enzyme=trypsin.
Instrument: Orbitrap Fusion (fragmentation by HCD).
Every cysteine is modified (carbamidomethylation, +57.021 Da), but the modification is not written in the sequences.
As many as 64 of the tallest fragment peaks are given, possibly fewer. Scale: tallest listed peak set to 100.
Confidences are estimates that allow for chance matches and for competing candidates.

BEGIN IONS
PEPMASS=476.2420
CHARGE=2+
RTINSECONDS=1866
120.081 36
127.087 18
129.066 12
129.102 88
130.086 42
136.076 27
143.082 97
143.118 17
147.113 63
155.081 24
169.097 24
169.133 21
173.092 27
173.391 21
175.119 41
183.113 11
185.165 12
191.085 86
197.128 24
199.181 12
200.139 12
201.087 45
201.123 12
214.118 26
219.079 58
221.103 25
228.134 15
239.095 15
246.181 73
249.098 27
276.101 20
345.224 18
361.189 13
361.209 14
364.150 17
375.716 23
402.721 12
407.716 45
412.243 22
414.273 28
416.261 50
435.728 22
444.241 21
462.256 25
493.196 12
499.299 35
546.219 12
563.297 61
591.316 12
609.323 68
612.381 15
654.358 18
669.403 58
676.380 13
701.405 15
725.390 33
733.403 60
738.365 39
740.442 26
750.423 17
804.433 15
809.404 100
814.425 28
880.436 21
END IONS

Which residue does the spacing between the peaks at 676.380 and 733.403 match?
Gap: 57.023 | Match: glycine (G) | Residue mass: 57.021

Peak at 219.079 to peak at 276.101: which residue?
The separation is 57.022, consistent with glycine (G) at residue mass 57.021.

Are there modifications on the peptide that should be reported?
Yes, it bears oxidation on M1 and oxidation on M5.

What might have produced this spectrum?
1. M[Oxidation]AGIM[Oxidation]AGLR, high, 99%

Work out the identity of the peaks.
[(175.119, "y1"), (345.224, "y3"), (416.261, "y4"), (563.297, "y5"), (676.380, "y6"), (733.403, "y7"), (804.433, "y8"), (402.721, "y8(2+)"), (219.079, "b2"), (276.101, "b3"), (499.299, "y5-CH4SO"), (612.381, "y6-CH4SO"), (669.403, "y7-CH4SO"), (740.442, "y8-CH4SO"), (155.081, "b2-CH4SO"), (191.085, "a2"), (444.241, "p-CH4SO(2+)")]